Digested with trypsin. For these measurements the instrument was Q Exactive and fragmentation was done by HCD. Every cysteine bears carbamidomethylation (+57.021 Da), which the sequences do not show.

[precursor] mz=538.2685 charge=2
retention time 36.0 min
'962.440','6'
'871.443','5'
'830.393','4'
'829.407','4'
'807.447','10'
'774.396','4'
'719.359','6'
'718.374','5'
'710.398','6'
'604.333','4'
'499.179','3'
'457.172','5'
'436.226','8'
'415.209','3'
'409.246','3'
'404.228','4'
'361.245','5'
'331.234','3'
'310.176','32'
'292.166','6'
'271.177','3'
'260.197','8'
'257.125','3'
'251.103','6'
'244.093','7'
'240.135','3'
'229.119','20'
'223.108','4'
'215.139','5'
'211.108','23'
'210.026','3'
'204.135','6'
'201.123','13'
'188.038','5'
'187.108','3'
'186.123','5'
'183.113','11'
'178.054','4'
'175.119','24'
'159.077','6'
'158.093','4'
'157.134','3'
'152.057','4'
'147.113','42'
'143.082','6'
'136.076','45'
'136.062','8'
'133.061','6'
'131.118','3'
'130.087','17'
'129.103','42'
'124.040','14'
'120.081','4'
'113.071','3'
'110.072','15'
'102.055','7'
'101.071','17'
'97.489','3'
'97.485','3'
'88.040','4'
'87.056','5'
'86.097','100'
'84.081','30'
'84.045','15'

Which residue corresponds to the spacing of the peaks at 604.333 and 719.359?
The residue matching the gap of 115.026 is aspartate (D), residue mass 115.027.

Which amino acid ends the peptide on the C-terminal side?
K (lysine).

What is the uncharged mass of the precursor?
Result 1074.522 Da; calc: (m/z − 1.00728) × 2.

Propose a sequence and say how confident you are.
1. LDQDNETLK - near certain

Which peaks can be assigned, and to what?
84.045 is immonium E-H2O | 84.081 is immonium K-NH3 | 86.097 is immonium L/I | 87.056 is immonium N | 88.040 is immonium D | 101.071 is immonium Q | 102.055 is immonium E | 129.103 is y1-H2O | 130.087 is y1-NH3 | 147.113 is y1 | 201.123 is a2 | 211.108 is b2-H2O | 229.119 is b2 | 260.197 is y2 | 361.245 is y3 | 415.209 is y7-H2O 2+ | 604.333 is y5 | 719.359 is y6 | 829.407 is y7-H2O | 830.393 is y7-NH3 | 962.440 is y8

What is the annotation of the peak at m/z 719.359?
That's y6 at m/z 719.359, in other words the last 6 residues (DNETLK), charge 1+.

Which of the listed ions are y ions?
y1, y2, y3, y5, y6 and y8.